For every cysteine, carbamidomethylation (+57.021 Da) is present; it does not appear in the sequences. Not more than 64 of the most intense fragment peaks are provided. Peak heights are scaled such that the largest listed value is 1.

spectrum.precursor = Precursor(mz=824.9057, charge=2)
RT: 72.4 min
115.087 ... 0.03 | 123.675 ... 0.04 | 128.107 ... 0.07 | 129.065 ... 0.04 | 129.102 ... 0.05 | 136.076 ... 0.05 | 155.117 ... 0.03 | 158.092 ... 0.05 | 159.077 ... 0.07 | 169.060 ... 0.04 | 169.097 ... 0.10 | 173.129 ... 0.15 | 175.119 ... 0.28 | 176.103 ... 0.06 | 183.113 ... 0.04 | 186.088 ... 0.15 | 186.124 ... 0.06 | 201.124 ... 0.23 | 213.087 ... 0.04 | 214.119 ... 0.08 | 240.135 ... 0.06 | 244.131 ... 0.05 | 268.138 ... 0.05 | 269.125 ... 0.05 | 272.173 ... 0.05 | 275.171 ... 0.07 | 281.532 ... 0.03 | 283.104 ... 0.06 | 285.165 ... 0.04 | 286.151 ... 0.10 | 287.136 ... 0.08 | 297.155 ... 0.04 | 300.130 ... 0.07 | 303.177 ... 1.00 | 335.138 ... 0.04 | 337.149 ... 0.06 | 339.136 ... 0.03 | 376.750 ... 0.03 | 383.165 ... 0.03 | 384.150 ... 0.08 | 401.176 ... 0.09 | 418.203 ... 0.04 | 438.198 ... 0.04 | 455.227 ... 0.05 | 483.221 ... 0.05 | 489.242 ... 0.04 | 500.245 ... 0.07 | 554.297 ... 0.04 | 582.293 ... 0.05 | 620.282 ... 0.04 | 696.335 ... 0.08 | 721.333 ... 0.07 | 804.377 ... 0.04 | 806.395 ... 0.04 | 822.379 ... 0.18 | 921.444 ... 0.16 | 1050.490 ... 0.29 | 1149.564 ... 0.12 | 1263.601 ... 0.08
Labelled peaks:
y1 +R: 175.119
y2 +Q: 303.177
y3 +D: 418.203
y4 +A: 489.242
y5 +M: 620.282
y6 +T: 721.333
y7 +T: 822.379
y8 +V: 921.444
y9 +E: 1050.490
y10 +V: 1149.564
y11 +N: 1263.601
y12++ +Q: 696.335
b2 +VT: 201.124
b5 +GQN: 500.245
y1-NH3: 158.092
y2-H2O: 285.165
y2-NH3: 286.151
y3-NH3: 401.176
b2-H2O: 183.113
b3-H2O: 240.135
b5-NH3: 483.221
b6-NH3: 582.293
a2: 173.129
int. TG: 159.077
int. GQ: 186.088
int. NV-CO: 186.124
int. NV: 214.119
int. TGQ-H2O: 269.125
int. TGQ: 287.136
int. GQN: 300.130
Top hit: VTGQNVEVTTMADQR [99%]
Error: +5.0 ppm
Share of listed intensity explained: 74%
Backbone bonds with an ion: 13 of 14
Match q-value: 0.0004
Precursor neutral mass: 1647.797 Da

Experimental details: Sample origin: Chlamydomonas reinhardtii. The study characterises the ciliary glycocalyx of Chlamydomonas reinhardtii, whose main component is the mucin-like glycoprotein FMG1B, using cryo-EM, cryo-ET and proteomics, and compares wild type with fmg1b and fmg1a-fmg1b mutants. The runs deposited here are in-source CID LC-MS/MS analyses of isolated cilia from the wild-type strain, used to identify N-glycosites of FMG1B. Recorded for this sample: strain: M32; genotype: wild type; material: isolated cilia. Protease for the digest: trypsin. Fragmentation by HCD; spectra measured on Q Exactive HF.